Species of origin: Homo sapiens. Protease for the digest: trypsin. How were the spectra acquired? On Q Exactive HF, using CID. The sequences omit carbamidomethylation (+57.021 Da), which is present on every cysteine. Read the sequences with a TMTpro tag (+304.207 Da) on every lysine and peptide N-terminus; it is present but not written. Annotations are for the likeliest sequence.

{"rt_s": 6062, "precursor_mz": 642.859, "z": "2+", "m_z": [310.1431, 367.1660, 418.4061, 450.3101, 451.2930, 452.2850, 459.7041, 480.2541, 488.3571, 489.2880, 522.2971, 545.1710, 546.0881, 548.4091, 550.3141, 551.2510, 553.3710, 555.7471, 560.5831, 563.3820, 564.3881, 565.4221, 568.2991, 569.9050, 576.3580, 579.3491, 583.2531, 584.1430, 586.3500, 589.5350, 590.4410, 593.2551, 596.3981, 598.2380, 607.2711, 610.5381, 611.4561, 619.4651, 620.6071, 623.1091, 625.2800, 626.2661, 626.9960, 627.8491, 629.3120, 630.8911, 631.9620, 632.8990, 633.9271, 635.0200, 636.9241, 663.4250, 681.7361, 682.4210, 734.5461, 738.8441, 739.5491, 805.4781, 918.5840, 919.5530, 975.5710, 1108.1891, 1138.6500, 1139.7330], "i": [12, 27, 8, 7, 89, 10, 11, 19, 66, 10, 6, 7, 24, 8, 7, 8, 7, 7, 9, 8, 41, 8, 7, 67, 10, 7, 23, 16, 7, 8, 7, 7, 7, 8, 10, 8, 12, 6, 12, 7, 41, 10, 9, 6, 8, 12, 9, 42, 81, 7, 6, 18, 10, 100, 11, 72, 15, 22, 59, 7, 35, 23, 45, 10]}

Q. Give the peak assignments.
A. [(310.14, "y2+"), (367.17, "y3+"), (480.25, "y4+"), (576.36, "b3+"), (805.48, "b6+"), (918.58, "b7+"), (975.57, "b8+"), (1138.65, "b9+")]

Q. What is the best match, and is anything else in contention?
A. LASASALGYQ, almost certain, 99%

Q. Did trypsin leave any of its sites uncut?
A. It has none.

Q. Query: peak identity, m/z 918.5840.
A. For m/z 918.5840, the assignment is b7+: the first 7 residues (LASASAL), charge 1+.